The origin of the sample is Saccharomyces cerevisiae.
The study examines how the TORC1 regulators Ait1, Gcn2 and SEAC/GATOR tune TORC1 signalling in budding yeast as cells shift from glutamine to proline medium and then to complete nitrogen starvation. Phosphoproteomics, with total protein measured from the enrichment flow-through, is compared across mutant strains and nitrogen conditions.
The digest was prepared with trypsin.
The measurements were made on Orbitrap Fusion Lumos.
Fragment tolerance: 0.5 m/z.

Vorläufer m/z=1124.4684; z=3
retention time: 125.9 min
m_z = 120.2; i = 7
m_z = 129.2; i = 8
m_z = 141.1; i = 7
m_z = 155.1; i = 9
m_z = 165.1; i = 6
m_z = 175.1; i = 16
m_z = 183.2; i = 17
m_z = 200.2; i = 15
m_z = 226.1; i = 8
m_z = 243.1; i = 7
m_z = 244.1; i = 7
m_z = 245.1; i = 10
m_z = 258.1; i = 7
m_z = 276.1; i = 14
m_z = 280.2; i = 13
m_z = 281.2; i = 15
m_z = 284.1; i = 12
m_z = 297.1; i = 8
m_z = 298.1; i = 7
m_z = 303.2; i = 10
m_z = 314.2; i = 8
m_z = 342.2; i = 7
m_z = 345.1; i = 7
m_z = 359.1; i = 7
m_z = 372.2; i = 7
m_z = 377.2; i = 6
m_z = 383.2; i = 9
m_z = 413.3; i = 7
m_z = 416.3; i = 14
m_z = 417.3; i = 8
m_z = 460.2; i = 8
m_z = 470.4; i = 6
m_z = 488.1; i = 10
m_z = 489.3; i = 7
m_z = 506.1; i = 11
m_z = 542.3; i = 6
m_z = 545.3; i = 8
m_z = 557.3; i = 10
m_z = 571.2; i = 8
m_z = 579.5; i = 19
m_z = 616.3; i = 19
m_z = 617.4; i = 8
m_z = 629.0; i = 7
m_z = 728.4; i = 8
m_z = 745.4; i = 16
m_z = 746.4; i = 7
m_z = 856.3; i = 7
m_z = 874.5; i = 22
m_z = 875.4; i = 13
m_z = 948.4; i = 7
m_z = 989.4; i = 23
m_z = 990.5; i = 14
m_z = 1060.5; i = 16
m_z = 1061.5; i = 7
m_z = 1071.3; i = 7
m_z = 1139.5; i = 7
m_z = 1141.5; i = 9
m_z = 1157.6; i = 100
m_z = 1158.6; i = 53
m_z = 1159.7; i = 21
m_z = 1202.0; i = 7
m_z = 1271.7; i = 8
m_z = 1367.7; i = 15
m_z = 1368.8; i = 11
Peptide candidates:
* FQDDEQNAGEDDNDIMS[Phospho]PLPADEEAELQR | firm
Modifications: phosphorylation on S17; Chemical formula: C134H204N37O61PS; Theoretical neutral mass: 3370.3457 Da; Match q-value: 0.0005; Taxon: Saccharomyces cerevisiae; Neutral mass: 3370.383 Da
Ions assigned: 175.1 [y1], 258.1 [b2-H2O], 276.1 [b2], 303.2 [y2], 416.3 [y3], 488.1 [b4-H2O], 506.1 [b4], 545.3 [y4], 579.5 [y10²⁺], 616.3 [y5], 617.4 [y5 M+1], 728.4 [y6-NH3], 745.4 [y6], 874.5 [y7], 875.4 [y7 M+1], 948.4 [b8], 989.4 [y8], 990.5 [y8 M+1], 1060.5 [y9], 1061.5 [y9 M+1], 1139.5 [y10-H2O], 1157.6 [y10], 1158.6 [y10 M+1], 1367.7 [y12], 1368.8 [y12 M+1]